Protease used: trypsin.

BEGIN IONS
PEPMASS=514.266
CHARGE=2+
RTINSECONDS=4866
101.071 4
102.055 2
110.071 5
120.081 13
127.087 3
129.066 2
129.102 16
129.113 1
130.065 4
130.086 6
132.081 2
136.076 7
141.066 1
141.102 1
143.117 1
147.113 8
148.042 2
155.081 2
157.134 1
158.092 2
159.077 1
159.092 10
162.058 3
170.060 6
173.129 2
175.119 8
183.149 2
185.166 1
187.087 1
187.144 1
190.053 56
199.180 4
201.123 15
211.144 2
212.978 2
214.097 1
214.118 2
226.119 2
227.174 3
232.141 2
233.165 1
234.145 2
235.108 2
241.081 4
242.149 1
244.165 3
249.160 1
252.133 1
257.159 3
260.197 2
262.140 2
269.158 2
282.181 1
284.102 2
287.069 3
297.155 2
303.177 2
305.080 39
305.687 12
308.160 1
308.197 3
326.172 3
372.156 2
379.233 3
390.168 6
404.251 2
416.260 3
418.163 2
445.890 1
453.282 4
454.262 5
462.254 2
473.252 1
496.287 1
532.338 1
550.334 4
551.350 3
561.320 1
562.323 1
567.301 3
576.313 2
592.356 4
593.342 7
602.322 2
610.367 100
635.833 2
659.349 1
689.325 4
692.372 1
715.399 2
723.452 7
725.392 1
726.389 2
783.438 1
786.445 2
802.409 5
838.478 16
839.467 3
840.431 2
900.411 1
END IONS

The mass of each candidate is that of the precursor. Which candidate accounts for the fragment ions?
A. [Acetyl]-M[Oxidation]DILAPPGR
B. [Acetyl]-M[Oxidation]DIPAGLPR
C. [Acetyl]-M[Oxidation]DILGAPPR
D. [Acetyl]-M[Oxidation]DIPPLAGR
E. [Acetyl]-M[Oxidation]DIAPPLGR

Option D. Ion matches (b and y): 9 for A, 9 for B, 8 for C, 12 for D and 9 for E.

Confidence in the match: 0.99
What each peak is:
internal-AG-CO 101.07
internal-AG 129.07
imm. R 129.11
y1-NH3 158.09
a1 162.06
y1 175.12
internal-IP-CO 183.15
b1 190.05
internal-IP 211.14
y2 232.14
b2-CH4SO 241.08
internal-LAG 242.15
y5^2 257.16
internal-PLA 282.18
b2-H2O 287.07
y3 303.18
b2 305.08
y6^2 305.69
internal-IPP 308.20
internal-DIP 326.17
internal-PPLA 379.23
a3 390.17
y4 416.26
b3 418.16
y5-NH3 496.29
y6-NH3 593.34
y6 610.37
y7 723.45
y8 838.48